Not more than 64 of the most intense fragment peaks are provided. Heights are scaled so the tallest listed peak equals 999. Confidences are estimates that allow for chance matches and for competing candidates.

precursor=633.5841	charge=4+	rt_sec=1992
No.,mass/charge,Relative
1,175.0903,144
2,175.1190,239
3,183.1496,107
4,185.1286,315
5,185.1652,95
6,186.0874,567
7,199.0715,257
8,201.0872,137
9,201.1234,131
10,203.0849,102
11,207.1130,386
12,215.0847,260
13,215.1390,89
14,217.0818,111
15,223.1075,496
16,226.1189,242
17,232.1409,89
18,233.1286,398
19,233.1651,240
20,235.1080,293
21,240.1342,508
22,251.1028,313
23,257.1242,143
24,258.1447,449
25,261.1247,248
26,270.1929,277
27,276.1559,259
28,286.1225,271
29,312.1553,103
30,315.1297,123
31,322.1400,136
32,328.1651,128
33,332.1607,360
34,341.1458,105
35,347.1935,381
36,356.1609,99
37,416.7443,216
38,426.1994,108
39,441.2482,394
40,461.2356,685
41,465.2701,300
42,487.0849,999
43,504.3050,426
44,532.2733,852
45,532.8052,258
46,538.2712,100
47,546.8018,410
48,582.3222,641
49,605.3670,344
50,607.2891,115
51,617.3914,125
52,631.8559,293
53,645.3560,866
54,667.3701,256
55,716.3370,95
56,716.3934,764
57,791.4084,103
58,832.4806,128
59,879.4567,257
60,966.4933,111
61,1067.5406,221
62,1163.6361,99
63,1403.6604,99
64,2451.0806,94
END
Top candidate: RLPHLTNPYAVAMTSYALANAEK, probability 99%
Chemical formula: C113H179N31O33S; Calculated mass: 2530.3002 Da; Precursor error: +2.8 ppm; Intensity explained: 70%; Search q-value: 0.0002; Neutral mass: 2530.307 Da; Stretches of unproven order: R1-L2, P3-H4, T6-N7, E22-K23
Peak identities:
276.1559	y2 +EK
347.1935	y3 +A
461.2356	y4 +N
532.2733	y5 +A
645.3560	y6 +L
716.3934	y7 +A
879.4567	y8 +Y
966.4933	y9 +S
1067.5406	y10 +T
270.1929	b2 +RL
504.3050	b4 +PH
617.3914	b5 +L
832.4806	b7 +TN
416.7443	b7²⁺
465.2701	b8²⁺ +P
546.8018	b9²⁺ +Y
1163.6361	b10 +A
582.3222	b10²⁺
631.8559	b11²⁺ +V
667.3701	b12²⁺ +A
258.1447	y2-H2O
175.1190	b3-H2O²⁺
175.0903	internal AM-CO
185.1286	internal AL
186.0874	internal AN
201.0872	internal AE
203.0849	internal AM
207.1130	internal YA-CO
215.1390	internal LT
223.1075	internal SY-CO
233.1286	internal PY-CO
235.1080	internal YA
251.1028	internal SY
257.1242	internal ANA
261.1247	internal PY
315.1297	internal NAE
322.1400	internal SYA
332.1607	internal PYA

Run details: Digestion protease: trypsin. Recorded with HCD fragmentation (instrument: Q Exactive).